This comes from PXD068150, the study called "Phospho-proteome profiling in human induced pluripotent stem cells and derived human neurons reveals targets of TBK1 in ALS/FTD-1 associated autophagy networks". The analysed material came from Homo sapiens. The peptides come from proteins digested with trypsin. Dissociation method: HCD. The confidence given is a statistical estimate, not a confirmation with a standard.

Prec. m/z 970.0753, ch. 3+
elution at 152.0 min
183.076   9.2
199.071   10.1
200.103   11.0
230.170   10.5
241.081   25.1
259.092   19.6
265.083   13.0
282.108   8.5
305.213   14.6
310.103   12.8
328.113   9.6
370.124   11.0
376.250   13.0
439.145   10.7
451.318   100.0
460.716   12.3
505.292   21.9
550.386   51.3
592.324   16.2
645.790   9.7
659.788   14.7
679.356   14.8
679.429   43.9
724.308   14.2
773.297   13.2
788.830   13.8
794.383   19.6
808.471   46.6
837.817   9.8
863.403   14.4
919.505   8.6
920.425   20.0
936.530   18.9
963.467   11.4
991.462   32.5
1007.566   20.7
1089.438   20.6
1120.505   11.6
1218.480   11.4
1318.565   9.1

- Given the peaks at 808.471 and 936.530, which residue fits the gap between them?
  Delta = 128.059; match: glutamine (Q) (residue mass 128.059).

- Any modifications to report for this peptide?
  Yes, it carries a TMTpro tag on the N-terminus, phosphorylation on S6, phosphorylation on S10 and a TMTpro tag on K20.

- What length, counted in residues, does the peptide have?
  The peptide is 20 residues long.

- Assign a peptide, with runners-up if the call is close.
  (tmtpro)-AESSDS(ph)GAES(ph)EEEEAQEEVK(tmtpro) - 0.99

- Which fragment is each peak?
  internal-AQ at 200.103, internal-EE-H2O at 241.081, internal-EE at 259.092, intact tag at 305.213, b1 at 376.250, y1 at 451.318, b2 at 505.292, y2 at 550.386, b3 at 592.324, b4 at 679.356, y3 at 679.429, b5 at 794.383, y4 at 808.471, b6-H3PO4 at 863.403, y5-NH3 at 919.505, b7-H3PO4 at 920.425, y5 at 936.530, b8-H3PO4 at 991.462, y6 at 1007.566, b8 at 1089.438, b9-H3PO4 at 1120.505, b9 at 1218.480